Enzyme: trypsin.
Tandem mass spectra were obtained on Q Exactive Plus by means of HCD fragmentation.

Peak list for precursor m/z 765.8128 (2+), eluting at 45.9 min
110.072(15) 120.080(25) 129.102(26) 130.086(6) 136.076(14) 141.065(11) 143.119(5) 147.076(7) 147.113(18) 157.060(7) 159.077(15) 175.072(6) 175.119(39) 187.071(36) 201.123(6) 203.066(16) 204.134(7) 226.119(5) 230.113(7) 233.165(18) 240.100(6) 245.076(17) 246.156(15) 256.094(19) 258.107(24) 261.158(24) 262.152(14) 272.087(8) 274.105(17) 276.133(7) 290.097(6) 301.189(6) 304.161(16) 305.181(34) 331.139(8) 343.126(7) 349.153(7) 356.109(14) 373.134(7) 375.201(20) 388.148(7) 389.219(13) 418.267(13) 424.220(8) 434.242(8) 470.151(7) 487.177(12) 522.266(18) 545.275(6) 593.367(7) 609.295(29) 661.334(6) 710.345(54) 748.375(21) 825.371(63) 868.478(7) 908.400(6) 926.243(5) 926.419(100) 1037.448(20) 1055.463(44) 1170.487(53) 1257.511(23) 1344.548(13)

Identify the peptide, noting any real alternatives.
ADSSDETDTSFAER
Assignment confidence: 99%

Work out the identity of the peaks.
175.119 is y1 +R, 304.161 is y2 +E, 375.201 is y3 +A, 522.266 is y4 +F, 609.295 is y5 +S, 710.345 is y6 +T, 825.371 is y7 +D, 926.419 is y8 +T, 1055.463 is y9 +E, 1170.487 is y10 +D, 1257.511 is y11 +S, 1344.548 is y12 +S, 187.071 is b2 +AD, 274.105 is b3 +S, 908.400 is y8-H2O, 1037.448 is y9-H2O, 256.094 is b3-H2O, 343.126 is b4-H2O, 159.077 is a2, 147.076 is int SS-CO, 157.060 is int SS-H2O, 175.072 is int SS, 203.066 is int DS, 245.076 is int DE, 272.087 is int DSS-H2O, 290.097 is int DSS, 120.080 is imm F

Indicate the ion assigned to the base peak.
The peak at m/z 926.419 is the ion y8, which here means the last 8 residues (TDTSFAER), charge 1+.

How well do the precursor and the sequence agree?
A theoretical m/z of 765.8132 puts the error at -0.5 ppm.

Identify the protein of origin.
Erythrocyte membrane protein band 4.1 like 1 (Epb41l1, E9PV14), residues 735 to 748.